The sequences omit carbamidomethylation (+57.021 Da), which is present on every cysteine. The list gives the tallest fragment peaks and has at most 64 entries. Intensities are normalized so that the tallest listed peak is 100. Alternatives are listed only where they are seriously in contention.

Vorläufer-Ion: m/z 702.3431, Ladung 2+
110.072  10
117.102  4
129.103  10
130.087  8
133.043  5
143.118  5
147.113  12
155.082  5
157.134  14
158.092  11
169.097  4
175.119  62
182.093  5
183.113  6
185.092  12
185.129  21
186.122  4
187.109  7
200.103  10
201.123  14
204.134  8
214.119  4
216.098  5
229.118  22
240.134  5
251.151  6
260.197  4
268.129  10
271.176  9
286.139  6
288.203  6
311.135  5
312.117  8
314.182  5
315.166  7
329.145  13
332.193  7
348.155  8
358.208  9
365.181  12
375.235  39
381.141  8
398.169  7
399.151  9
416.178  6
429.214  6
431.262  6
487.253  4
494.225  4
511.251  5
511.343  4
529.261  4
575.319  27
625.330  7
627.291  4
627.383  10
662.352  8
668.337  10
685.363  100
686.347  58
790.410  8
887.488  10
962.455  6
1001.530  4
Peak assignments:
575.319 → y4
229.118 → b2
201.123 → a2
365.181 → y2
147.113 → y1
129.103 → y1-H2O
348.155 → y2-NH3
790.410 → y7
662.352 → y5
130.087 → y1-NH3
962.455 → y9
Putative peptide: IDVNGDGASPLW[+31.9898]K (90%)
Monoisotopic mass: 1402.6729 Da; Intensity explained: 18%; Bonds covered: 7 of 12; Residues whose order the peaks leave open: I1-D2, V3-N4, G5-D6, G7-A8, P10-L11

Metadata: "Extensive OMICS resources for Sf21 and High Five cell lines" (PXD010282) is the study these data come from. Species listed for the study: Spodoptera frugiperda and Trichoplusia ni. Sample conditions: strain: Sf21; material: cells; extract: tryptic peptides, high pH reversed-phase prefractionated; method: MaxQuant Andromeda peak list, HCD FTMS. The digestion used trypsin. Where isotope peaks gave a fragment's charge, it was converted to its singly charged m/z.